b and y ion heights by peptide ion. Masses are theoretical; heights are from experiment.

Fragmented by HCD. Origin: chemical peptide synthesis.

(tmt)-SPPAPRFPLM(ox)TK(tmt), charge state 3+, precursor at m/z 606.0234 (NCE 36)
317.202|100% (b1+);
376.276|39% (y1+);
414.255|3% (b2+);
417.751|10% (y5++);
418.253|48% (b6++);
477.323|20% (y2+);
491.286|5% (y6++);
491.787|11% (b7++);
582.345|48% (b4+);
596.856|3% (b9++);
617.863|5% (y8++);
624.359|10% (y3+);
653.381|3% (y9++);
701.908|13% (y10++);
737.443|3% (y4+);
750.434|38% (y11++);
834.496|10% (y5+);
835.499|3% (b6+);
981.564|3% (y6+);
982.567|3% (b7+)

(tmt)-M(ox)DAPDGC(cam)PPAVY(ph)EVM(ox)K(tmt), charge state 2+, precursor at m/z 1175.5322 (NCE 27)
376.276|22% (y1+);
377.206|12% (b1+);
492.233|77% (b2+);
523.311|13% (y2+);
563.270|48% (b3+);
622.380|7% (y3+);
679.835|5% (y9++);
751.422|5% (y4+);
775.349|100% (b5+);
832.371|7% (b6+);
894.401|4% (y13++);
992.401|73% (b7+);
994.452|12% (y5+);
1093.520|8% (y6+);
1164.557|6% (y7+);
1257.544|6% (b10+);
1261.610|7% (y8+);
1356.613|6% (b11+);
1358.663|56% (y9+);
1575.715|47% (y11+);
1787.795|17% (y13+);
1827.753|3% (b14+);
1858.832|12% (y14+);
1974.789|4% (b15+)

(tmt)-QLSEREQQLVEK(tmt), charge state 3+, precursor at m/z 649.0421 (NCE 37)
358.229|50% (b1+);
376.276|60% (y1+);
422.248|20% (b5++);
471.313|30% (b2+);
487.298|10% (y6++);
505.318|100% (y2+);
550.799|10% (b7++);
558.345|20% (b3+);
604.387|90% (y3+);
614.828|40% (b8++);
629.869|30% (y8++);
671.370|40% (b9++);
687.387|30% (b4+);
717.471|50% (y4+);
720.904|30% (b10++);
737.907|20% (y10++);
785.425|30% (b11++);
794.449|80% (y11++);
845.529|20% (y5+);
1102.631|10% (y7+)